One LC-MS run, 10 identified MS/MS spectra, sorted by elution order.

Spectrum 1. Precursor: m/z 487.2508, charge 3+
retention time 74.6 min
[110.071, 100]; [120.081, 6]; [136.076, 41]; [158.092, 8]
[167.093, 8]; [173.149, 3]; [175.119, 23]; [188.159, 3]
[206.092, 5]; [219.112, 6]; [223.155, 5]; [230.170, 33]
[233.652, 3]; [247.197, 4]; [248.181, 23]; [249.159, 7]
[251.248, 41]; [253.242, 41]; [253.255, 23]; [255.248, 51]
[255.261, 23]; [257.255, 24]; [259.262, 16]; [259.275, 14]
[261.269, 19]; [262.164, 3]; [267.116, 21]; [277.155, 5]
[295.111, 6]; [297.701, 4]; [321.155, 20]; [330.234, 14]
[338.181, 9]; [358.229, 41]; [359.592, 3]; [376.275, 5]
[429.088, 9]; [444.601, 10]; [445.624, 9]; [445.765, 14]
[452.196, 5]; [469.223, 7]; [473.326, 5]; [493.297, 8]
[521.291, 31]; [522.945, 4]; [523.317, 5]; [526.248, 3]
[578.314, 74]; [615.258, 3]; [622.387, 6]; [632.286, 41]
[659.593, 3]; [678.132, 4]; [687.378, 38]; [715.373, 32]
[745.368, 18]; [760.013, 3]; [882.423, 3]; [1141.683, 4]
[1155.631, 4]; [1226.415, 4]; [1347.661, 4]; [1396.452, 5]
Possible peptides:
1. [+229.1629]-QYGHIYMYR | 99%
Calculated monoisotopic mass: 1458.7281 Da | Bond coverage: 8 of 8 | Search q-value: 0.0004 | Source protein: Urocanate hydratase (A0A3Q2CGQ3) | Observed mass: 1458.731 Da
Peak identities: y1 = 175.119; y2 = 338.181; y3 = 469.223; y4 = 632.286; y5 = 745.368; y6 = 882.423; b1 = 358.229; b2 = 521.291; b3 = 578.314; b4 = 715.373; y1-17 = 158.092; y2-17 = 321.155; y3-17 = 452.196; y4-17 = 615.258; a1 = 330.234; a2 = 493.297; a4 = 687.378; internal IY-28 = 249.159; internal YM-28 = 267.116; internal IY = 277.155; internal YM = 295.111; immonium H = 110.071; immonium Y = 136.076; intact tag = 230.170

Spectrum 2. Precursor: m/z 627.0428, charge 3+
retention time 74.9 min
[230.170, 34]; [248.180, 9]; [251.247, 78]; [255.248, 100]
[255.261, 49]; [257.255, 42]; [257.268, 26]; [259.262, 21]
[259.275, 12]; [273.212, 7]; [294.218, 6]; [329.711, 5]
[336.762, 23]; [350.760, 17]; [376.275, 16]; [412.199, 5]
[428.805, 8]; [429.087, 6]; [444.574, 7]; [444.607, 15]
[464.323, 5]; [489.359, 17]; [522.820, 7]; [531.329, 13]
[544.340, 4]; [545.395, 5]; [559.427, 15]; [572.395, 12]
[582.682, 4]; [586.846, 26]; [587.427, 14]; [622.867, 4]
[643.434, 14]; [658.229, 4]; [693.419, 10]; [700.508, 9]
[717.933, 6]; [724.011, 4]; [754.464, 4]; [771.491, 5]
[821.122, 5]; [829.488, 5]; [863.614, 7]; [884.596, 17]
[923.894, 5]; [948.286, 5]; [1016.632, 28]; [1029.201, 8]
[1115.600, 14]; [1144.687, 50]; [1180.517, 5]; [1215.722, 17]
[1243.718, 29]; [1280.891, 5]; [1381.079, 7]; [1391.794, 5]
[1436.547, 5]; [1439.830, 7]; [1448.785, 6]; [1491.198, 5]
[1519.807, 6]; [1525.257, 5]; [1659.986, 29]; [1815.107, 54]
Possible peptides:
1. [+229.1629]-K[+229.1629]LPSC[+57.0215]QAM[+15.9949]IK[+229.1629] | 99%
Calculated monoisotopic mass: 1878.1039 Da | Bond coverage: 8 of 9 | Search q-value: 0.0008 | Source protein: Flavin-containing monooxygenase (A0A3Q2DPN1) | Observed mass: 1878.107 Da
Peak identities: y1 = 376.275; y2 = 489.359; b1 = 587.427; b1^2+ = 294.218; b2 = 700.508; b2^2+ = 350.760; b4 = 884.596; b5^2+ = 522.820; b6^2+ = 586.846; b7 = 1243.718; y3-64 = 572.395; y4-64 = 643.434; y5-64 = 771.491; y8-64 = 1115.600; a1 = 559.427; a7 = 1215.722; intact tag = 230.170

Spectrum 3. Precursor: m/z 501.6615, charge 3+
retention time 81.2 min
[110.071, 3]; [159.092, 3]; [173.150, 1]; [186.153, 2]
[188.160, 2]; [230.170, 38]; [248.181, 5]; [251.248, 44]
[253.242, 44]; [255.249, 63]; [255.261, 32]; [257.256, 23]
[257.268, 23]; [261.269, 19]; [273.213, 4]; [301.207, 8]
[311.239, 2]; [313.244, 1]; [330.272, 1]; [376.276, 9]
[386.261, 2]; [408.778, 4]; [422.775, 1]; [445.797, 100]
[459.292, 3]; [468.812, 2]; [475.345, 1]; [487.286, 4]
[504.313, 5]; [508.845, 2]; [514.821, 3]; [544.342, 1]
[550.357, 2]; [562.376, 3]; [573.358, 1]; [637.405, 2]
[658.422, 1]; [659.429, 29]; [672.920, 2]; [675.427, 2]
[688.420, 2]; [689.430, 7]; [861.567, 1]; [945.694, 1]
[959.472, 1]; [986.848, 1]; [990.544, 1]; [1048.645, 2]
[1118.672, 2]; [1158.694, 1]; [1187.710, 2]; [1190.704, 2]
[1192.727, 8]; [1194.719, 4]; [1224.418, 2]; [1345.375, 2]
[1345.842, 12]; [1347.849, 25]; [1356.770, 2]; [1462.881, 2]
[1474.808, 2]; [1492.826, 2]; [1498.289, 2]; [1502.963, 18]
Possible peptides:
1. [+229.1629]-AWK[+229.1629]PSVK[+229.1629] | 90%
Calculated monoisotopic mass: 1501.9589 Da | Bond coverage: 6 of 6 | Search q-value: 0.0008 | Observed mass: 1501.963 Da
Peak identities: y1 = 376.276; y2 = 475.345; y3 = 562.376; y4 = 659.429; y5^2+ = 508.845; b1 = 301.207; b2 = 487.286; b3^2+ = 422.775; b5^2+ = 514.821; a1 = 273.213; a2 = 459.292; prec = 1502.963; immonium W = 159.092; intact tag = 230.170

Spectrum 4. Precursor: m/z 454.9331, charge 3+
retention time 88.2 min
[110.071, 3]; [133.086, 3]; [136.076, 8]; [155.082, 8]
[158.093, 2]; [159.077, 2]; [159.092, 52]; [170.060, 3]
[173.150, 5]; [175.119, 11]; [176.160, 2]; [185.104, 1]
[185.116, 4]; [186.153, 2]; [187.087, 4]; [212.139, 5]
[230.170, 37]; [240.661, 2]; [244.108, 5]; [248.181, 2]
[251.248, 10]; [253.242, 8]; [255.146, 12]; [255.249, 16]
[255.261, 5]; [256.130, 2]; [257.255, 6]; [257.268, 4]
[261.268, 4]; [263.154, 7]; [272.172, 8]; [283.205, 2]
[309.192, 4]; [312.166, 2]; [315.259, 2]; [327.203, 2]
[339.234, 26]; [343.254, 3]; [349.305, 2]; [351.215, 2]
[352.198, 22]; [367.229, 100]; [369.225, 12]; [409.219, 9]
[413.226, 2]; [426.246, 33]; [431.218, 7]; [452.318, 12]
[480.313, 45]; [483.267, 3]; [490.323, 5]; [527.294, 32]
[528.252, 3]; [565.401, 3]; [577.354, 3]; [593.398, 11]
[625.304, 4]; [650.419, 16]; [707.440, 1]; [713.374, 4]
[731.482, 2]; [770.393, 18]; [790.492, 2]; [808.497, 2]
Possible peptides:
1. [+229.1629]-HLLGWTGPPR | 99%
Calculated monoisotopic mass: 1361.7771 Da | Bond coverage: 9 of 9 | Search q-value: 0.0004 | Source protein: Glutathione S-transferase 3, mitochondrial (A0A3Q2DYN7) | Observed mass: 1361.777 Da
Peak identities: y1 = 175.119; y2 = 272.172; y3 = 369.225; y3^2+ = 185.116; y4 = 426.246; y5 = 527.294; y6 = 713.374; y7 = 770.393; b1 = 367.229; b2 = 480.313; b2^2+ = 240.661; b3 = 593.398; b4 = 650.419; y1-17 = 158.093; y2-17 = 255.146; y3-18 = 351.215; y3-17 = 352.198; y4-17 = 409.219; a1 = 339.234; a2 = 452.318; a3 = 565.401; internal GP = 155.082; internal TG = 159.077; internal GW = 244.108; internal TGP = 256.130; immonium H = 110.071; immonium W = 159.092; intact tag = 230.170
Probably mixed in: [+229.1629]-LFSYPDTHR [z=3] - y3 = 413.226; b2 = 490.323; y4 = 528.252; b3 = 577.354; y5 = 625.304

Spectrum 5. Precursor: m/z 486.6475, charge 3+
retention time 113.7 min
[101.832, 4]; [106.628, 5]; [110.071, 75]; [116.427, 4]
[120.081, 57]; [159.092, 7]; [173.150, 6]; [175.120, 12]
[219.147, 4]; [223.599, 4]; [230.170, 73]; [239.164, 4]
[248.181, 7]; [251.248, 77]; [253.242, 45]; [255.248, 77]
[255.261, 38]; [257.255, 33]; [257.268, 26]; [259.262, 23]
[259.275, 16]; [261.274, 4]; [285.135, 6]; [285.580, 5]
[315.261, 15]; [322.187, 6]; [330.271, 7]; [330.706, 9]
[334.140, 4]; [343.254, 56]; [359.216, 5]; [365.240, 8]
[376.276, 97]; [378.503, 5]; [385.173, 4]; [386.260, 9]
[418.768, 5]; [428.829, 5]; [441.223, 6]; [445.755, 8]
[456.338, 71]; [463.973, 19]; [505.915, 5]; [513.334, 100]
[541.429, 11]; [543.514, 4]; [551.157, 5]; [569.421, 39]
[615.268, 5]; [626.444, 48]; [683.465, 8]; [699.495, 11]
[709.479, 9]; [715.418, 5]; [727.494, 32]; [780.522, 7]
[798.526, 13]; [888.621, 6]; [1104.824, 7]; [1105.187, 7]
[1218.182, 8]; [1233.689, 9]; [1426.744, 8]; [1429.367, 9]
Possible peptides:
1. [+229.1629]-LLIGTAFHK[+229.1629] | 99%
Calculated monoisotopic mass: 1456.9172 Da | Bond coverage: 8 of 8 | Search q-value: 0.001 | Source protein: Paraoxonase (A0A3Q2CMT1) | Observed mass: 1456.921 Da
Peak identities: y1 = 376.276; y2 = 513.334; y3^2+ = 330.706; b1 = 343.254; b2 = 456.338; b3 = 569.421; b4 = 626.444; b5 = 727.494; b6 = 798.526; b5-18 = 709.479; b6-18 = 780.522; a1 = 315.261; a3 = 541.429; a5 = 699.495; internal FH = 285.135; immonium H = 110.071; immonium F = 120.081; intact tag = 230.170

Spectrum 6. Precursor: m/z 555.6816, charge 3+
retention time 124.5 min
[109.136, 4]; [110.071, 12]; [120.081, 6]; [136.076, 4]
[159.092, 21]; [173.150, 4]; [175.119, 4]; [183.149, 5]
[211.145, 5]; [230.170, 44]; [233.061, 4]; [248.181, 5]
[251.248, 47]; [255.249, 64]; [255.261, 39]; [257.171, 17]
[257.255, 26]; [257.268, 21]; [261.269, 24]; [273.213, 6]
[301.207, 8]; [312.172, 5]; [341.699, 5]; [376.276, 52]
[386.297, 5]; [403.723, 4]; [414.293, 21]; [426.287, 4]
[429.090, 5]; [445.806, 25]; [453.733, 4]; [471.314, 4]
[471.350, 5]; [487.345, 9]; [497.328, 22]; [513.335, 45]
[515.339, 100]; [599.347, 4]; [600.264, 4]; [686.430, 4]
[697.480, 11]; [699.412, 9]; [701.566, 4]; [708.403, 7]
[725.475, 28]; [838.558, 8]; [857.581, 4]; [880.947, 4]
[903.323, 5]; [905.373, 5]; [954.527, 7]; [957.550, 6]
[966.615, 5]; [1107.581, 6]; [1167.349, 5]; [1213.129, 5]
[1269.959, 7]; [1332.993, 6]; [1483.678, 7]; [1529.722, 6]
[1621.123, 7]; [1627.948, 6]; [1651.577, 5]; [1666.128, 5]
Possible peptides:
1. [+229.1629]-ALTPILQWHK[+229.1629] | 99%
Calculated monoisotopic mass: 1664.0179 Da | Bond coverage: 8 of 9 | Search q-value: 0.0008 | Source protein: [Pyruvate dehydrogenase [acetyl-transferring]]-phosphatase 1, mitochondrial (A0A3Q2DYL0) | Observed mass: 1664.023 Da
Peak identities: y1 = 376.276; y2 = 513.335; y2^2+ = 257.171; y3 = 699.412; b1 = 301.207; b2 = 414.293; b3 = 515.339; b5 = 725.475; b6 = 838.558; b7 = 966.615; y3-17^2+ = 341.699; b3-18 = 497.328; a1 = 273.213; a2 = 386.297; a3 = 487.345; a5 = 697.480; internal PI-28 = 183.149; internal PI = 211.145; immonium H = 110.071; immonium W = 159.092; intact tag = 230.170

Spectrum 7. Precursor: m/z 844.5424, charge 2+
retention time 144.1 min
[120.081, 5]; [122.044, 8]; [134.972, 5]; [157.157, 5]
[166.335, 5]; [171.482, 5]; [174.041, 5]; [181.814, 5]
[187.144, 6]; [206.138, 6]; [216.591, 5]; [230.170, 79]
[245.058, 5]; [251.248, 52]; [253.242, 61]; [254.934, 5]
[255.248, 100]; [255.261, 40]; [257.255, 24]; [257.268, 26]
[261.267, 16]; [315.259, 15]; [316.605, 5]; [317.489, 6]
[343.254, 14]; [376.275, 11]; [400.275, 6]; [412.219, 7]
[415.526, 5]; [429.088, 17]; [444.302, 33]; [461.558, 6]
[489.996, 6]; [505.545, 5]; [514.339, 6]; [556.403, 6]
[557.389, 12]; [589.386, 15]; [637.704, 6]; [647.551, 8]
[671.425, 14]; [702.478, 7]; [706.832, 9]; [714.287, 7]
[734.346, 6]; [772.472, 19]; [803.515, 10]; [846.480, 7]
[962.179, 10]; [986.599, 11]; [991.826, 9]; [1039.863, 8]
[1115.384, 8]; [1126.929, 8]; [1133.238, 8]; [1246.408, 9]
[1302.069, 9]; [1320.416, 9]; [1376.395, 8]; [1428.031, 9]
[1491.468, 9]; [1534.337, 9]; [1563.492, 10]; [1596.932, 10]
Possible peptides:
1. [+229.1629]-ITLNTLTLNVK[+229.1629] | 99%
Calculated monoisotopic mass: 1687.0650 Da | Bond coverage: 9 of 10 | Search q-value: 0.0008 | Source protein: Flotillin (A0A3Q2G6T6) | Observed mass: 1687.070 Da
Peak identities: y1 = 376.275; y3 = 589.386; y4 = 702.478; y5 = 803.515; b1 = 343.254; b2 = 444.302; b3 = 557.389; b4 = 671.425; b5 = 772.472; b7 = 986.599; a1 = 315.259; intact tag = 230.170

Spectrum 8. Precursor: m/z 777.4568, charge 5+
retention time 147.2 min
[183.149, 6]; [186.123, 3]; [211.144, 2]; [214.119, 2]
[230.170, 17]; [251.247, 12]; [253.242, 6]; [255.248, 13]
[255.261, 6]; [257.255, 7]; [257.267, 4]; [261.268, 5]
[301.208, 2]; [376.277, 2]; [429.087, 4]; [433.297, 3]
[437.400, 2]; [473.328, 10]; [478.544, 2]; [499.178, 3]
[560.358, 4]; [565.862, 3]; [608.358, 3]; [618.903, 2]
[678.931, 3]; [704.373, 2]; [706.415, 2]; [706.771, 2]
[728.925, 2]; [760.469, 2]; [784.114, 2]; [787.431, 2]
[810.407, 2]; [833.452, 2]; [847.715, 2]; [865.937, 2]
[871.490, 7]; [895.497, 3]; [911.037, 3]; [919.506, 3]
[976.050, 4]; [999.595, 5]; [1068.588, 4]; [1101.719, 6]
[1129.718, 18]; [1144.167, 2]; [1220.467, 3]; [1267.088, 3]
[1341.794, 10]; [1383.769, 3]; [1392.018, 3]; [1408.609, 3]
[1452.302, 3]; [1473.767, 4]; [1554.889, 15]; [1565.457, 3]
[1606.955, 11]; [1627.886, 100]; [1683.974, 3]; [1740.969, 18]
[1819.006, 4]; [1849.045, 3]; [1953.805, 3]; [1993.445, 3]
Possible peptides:
1. [+229.1629]-MLAGGLK[+229.1629]PDGGGDIPILNVSYK[+229.1629]PQTISPK[+229.1629] | 90%
Calculated monoisotopic mass: 3882.2464 Da | Bond coverage: 13 of 28 | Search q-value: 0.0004 | Observed mass: 3882.248 Da
Peak identities: y1 = 376.277; y2 = 473.328; y3 = 560.358; y7 = 999.595; y8^2+ = 678.931; y9^2+ = 760.469; y10 = 1606.955; b7 = 1129.718; b9 = 1341.794; b13 = 1627.886; b14 = 1740.969; b15^2+ = 919.506; b16^2+ = 976.050; a7 = 1101.719; internal IP-28 = 183.149; internal NV-28 = 186.123; internal IP = 211.144; internal NV = 214.119; internal PDGGGD = 499.178; internal SYK[+229.1629] = 608.358; intact tag = 230.170

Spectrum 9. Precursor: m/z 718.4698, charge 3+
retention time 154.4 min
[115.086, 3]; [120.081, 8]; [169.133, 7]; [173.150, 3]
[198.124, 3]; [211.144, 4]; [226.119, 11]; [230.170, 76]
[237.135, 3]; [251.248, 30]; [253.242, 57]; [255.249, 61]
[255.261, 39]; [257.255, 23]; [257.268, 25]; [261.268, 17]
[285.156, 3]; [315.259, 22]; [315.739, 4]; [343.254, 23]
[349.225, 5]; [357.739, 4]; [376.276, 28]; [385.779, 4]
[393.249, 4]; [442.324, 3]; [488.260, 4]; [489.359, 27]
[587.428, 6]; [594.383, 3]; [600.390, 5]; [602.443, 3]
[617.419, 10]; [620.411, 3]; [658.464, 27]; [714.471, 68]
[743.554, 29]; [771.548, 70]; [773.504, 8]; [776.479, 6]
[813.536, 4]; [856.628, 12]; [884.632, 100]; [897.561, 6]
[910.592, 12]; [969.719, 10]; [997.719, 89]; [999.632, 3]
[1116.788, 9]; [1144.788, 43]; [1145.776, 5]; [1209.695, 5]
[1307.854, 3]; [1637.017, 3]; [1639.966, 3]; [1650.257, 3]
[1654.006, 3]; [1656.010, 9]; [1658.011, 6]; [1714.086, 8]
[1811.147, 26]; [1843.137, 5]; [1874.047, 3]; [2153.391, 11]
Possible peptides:
1. [+229.1629]-LPPGPRPLPLIGNLLK[+229.1629] | 90%
Calculated monoisotopic mass: 2152.3866 Da | Bond coverage: 7 of 15 | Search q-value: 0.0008 | Source protein: Cytochrome P450 2F5-like (A0A3Q2FQF3) | Observed mass: 2152.388 Da
Peak identities: y1 = 376.276; y2 = 489.359; y3 = 602.443; y5 = 773.504; y14 = 1714.086; y15 = 1811.147; b1 = 343.254; b4 = 594.383; b13^2+ = 776.479; y15-17^2+ = 897.561; a1 = 315.259; prec = 2153.391; intact tag = 230.170
Probably mixed in: [+229.1629]-K[+229.1629]AIIIFVPVPQLK[+229.1629] [z=3] - y3 = 617.419; b2 = 658.464; y4 = 714.471; b3 = 771.548; y5 = 813.536; b4 = 884.632; y6 = 910.592; b5 = 997.719; b6 = 1144.788

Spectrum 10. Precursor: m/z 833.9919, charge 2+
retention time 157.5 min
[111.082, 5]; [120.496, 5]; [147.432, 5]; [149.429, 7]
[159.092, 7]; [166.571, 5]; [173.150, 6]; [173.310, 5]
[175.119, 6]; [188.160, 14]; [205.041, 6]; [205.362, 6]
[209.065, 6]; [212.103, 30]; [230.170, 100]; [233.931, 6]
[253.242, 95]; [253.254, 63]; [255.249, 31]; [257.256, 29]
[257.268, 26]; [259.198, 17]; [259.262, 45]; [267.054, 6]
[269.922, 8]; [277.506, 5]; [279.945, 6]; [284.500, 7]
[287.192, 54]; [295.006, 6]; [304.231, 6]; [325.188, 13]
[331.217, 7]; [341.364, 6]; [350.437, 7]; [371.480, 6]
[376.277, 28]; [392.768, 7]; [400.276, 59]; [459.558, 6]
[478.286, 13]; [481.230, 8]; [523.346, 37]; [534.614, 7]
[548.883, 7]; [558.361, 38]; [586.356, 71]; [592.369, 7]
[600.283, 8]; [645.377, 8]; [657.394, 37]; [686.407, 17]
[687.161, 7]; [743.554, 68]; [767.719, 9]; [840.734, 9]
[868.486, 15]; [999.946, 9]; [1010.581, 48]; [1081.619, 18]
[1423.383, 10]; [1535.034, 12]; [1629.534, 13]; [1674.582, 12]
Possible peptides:
1. [+229.1629]-GLWAPNLYFK[+229.1629] | 99%
Calculated monoisotopic mass: 1665.9648 Da | Bond coverage: 8 of 9 | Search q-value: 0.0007 | Observed mass: 1665.969 Da
Peak identities: y1 = 376.277; y2 = 523.346; y3 = 686.407; y6 = 1010.581; y7 = 1081.619; b1 = 287.192; b2 = 400.276; b3 = 586.356; b4 = 657.394; b6 = 868.486; a1 = 259.198; a3 = 558.361; internal PNL = 325.188; immonium W = 159.092; intact tag = 230.170

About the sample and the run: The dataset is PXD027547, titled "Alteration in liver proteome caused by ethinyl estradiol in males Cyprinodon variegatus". The sample material stems from Cyprinodon variegatus. Recorded for this sample: run type: fraction series; material: liver; sex: male; TMT mix: 5 ethinyl estradiol 100 ng/L pools and 5 solvent control (DMSO) pools; time: 7 days exposure. Protease: trypsin. Data acquired on LTQ Orbitrap Elite.